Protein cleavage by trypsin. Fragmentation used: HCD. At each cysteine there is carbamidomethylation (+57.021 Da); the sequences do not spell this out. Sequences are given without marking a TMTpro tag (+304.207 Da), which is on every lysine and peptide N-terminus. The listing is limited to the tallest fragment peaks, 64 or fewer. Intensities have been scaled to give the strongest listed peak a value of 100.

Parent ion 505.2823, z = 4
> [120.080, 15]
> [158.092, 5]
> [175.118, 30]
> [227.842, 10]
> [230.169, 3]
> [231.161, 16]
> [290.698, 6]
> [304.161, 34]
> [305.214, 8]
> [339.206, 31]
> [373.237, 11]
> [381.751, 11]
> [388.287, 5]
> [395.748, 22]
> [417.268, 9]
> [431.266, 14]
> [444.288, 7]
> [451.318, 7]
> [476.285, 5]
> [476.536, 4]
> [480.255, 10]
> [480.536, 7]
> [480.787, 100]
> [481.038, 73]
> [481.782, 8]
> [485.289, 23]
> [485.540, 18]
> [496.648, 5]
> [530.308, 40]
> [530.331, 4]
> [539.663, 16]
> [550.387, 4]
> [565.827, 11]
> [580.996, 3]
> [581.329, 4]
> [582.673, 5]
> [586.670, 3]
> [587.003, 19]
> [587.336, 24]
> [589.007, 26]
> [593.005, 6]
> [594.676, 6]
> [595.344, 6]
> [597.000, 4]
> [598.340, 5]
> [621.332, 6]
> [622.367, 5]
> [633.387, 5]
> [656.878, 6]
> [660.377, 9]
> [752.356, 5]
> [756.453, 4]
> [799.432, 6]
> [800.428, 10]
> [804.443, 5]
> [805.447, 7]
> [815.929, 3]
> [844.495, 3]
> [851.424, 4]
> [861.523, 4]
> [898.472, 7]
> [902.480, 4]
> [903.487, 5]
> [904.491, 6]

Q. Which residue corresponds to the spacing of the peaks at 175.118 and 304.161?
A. With a residue mass of 129.043, glutamate (E) matches the gap of 129.043.

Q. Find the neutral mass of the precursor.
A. M = (m/z − 1.00728) × 4 = 2017.100 Da.

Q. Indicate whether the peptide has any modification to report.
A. Yes, specifically phosphorylation on S3.

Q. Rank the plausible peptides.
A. RFS[Phospho]LAPPKEER
Conf.: confident

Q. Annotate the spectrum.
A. 120.080 [Imm-F], 158.092 [y1-NH3], 175.118 [y1], 231.161 [b1++], 304.161 [y2], 305.214 [whole tag], 339.206 [b3-H3PO4++], 395.748 [b4-H3PO4++], 431.266 [b5-H3PO4++], 480.255 [b5++], 480.787 [precursor-H3PO4++++], 481.038 [precursor-H3PO4++++ isotope], 481.782 [y5++], 530.308 [y6++], 565.827 [y7++], 622.367 [y8++], 656.878 [y9-H3PO4++], 756.453 [internal-PPKE], 861.523 [b5-H3PO4]

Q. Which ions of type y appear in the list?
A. y1, y2, y5, y6, y7 and y8.